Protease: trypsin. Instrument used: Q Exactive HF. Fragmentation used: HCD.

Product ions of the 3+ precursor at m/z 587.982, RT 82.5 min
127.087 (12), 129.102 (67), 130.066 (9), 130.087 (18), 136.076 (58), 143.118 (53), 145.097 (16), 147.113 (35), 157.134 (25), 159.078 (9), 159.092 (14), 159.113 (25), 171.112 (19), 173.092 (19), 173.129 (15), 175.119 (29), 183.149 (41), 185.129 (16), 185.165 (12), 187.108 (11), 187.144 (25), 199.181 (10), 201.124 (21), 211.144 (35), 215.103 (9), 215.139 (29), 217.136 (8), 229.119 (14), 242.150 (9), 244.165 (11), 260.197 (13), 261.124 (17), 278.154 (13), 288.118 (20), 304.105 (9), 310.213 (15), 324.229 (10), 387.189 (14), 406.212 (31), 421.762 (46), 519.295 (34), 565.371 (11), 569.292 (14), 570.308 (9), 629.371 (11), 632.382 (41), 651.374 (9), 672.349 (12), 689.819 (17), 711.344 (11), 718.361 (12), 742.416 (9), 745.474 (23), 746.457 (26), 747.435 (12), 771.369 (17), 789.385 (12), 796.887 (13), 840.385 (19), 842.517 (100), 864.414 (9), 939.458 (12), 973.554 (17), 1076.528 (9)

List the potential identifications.
TADVLSMAMPLILGAMK, probability 85%; or TADVLSMAMPLLLGAMK, probability 15%

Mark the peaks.
842.52: y8 | 129.10: y1-H2O | 421.76: y8(2+) | 632.38: y6 | 147.11: y1 | 519.30: y5 | 406.21: y4 | 745.47: y7 | 288.12: b3 | 173.09: b2 | 130.09: y1-NH3 | 771.37: b8-H2O | 261.12: y2-NH3 | 973.55: y9 | 145.10: a2 | 569.29: b6-H2O | 387.19: b4 | 278.15: y2 | 789.39: b8 | 565.37: int(PLILGA) | 324.23: int(PLI) | 242.15: int(LGA)

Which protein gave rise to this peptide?
DUF937 domain-containing protein (V1I91_07980, A0ABU7IU00, Maribacter cobaltidurans), residues 31 to 47 (shared; other genes: 1).

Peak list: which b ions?
b2, b3, b4 and b8.